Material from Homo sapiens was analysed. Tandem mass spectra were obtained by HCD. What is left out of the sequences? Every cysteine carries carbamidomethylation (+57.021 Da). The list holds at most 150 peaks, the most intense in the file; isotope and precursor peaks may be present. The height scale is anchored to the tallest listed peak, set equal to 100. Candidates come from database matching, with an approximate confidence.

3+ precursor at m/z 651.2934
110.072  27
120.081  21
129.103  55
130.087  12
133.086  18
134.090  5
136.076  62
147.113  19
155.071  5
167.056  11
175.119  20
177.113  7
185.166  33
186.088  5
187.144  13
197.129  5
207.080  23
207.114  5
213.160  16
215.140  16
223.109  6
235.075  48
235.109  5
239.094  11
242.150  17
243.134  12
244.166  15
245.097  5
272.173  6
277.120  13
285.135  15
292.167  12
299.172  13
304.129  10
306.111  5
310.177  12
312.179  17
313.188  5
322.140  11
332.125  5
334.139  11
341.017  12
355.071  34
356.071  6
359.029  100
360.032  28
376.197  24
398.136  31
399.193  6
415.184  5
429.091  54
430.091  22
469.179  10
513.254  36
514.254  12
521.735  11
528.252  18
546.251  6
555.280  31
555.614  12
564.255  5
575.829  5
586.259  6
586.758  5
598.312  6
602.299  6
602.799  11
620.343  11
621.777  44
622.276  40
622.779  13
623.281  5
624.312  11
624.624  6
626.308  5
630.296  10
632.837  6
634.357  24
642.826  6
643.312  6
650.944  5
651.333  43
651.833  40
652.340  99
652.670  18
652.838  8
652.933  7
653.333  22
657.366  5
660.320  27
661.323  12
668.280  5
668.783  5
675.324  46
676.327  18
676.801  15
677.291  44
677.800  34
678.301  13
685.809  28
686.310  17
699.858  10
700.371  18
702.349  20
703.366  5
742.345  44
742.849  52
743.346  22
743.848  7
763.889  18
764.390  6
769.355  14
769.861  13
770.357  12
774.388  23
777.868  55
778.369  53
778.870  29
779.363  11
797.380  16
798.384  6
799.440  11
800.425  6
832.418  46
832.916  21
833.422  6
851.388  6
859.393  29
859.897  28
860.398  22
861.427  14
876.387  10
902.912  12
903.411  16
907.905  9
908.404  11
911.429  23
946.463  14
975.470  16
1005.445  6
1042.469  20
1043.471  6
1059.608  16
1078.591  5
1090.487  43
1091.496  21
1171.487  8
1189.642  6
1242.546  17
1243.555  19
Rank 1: M(ox)SYALQAEMNHFHSNR
Estimated confidence: 99%
Elemental formula: C82H122N26O26S2 | Explained intensity: 42% | From protein: Sorting nexin-9 (SNX9, Q9Y5X1) | Location: 544-559 | Organism: Homo sapiens | Measured neutral mass: 1950.858 Da | Residues whose order the peaks leave open: S14-N15
Fragment annotation:
imm. H 110.072
imm. F 120.081
imm. Y 136.076
y1 175.119
a2 207.080
b2 235.075
int(SYA-H2O) 304.129
int(ALQ) 313.188
int(SYA) 322.140
b3-CH4SO 334.139
y3 376.197
b3 398.136
y6++ 399.193
b4 469.179
y4 513.254
y4 isotope 514.254
y8++ 521.735
b5-H2O 564.255
y9++ 586.259
y9++ isotope 586.758
y10++ 621.777
y10++ isotope 622.276
y10++ 2nd isotope 622.779
y10++ 3rd isotope 623.281
y5 660.320
y5 isotope 661.323
y11-H2O++ 676.801
y11-NH3++ 677.291
y11++ 685.809
y11++ isotope 686.310
y12++ 742.345
y12++ isotope 742.849
y12++ 2nd isotope 743.346
y12++ 3rd isotope 743.848
y13-NH3++ 769.355
y13-NH3++ isotope 769.861
y13-NH3++ 2nd isotope 770.357
y13++ 777.868
y13++ isotope 778.369
y13++ 2nd isotope 778.870
y6 797.380
y6 isotope 798.384
y14++ 859.393
y14++ isotope 859.897
y14++ 2nd isotope 860.398
y15++ 902.912
y15++ isotope 903.411
y7 911.429
y8 1042.469
y8 isotope 1043.471
y9 1171.487
y10 1242.546
y10 isotope 1243.555